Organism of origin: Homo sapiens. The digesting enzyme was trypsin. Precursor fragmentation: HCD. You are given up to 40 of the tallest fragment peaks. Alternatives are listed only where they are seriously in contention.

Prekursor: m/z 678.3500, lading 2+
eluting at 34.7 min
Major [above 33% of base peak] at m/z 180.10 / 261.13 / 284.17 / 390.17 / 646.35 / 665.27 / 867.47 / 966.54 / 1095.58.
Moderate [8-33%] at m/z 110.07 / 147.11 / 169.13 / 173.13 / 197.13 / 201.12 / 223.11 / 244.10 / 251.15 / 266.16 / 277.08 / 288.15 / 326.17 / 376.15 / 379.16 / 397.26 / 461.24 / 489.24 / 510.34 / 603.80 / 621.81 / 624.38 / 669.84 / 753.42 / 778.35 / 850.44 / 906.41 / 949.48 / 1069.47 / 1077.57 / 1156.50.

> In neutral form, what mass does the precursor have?
Evaluating 2 × (m/z − 1.00728) gives 1354.685 Da.

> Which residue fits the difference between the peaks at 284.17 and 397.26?
The distance between the peaks is 113.09, which fits the residue mass of leucine or isoleucine (L/I), 113.08.

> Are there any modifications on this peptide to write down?
Yes. On the peptide: oxidation on M2.

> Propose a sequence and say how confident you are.
LM(ox)EVNENILHK - 0.99

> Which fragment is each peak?
147.11 [y1+] | 284.17 [y2+] | 397.26 [y3+] | 510.34 [y4+] | 753.42 [y6+] | 867.47 [y7+] | 966.54 [y8+] | 1095.58 [y9+] | 621.81 [y10++] | 261.13 [b2+] | 390.17 [b3+] | 489.24 [b4+] | 266.16 [y2-H2O+] | 850.44 [y7-NH3+] | 1077.57 [y9-H2O+] | 197.13 [b2-CH4SO+] | 326.17 [b3-CH4SO+] | 461.24 [a4+] | 646.35 [p-CH4SO++] | 669.84 [p-NH3++] | 251.15 [int(LH)] | 277.08 [int(M(ox)E)] | 376.15 [int(M(ox)EV)] | 110.07 [immonium H]

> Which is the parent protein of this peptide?
Protein Abitram (ABITRAM, Q9NX38), residues 119 to 129.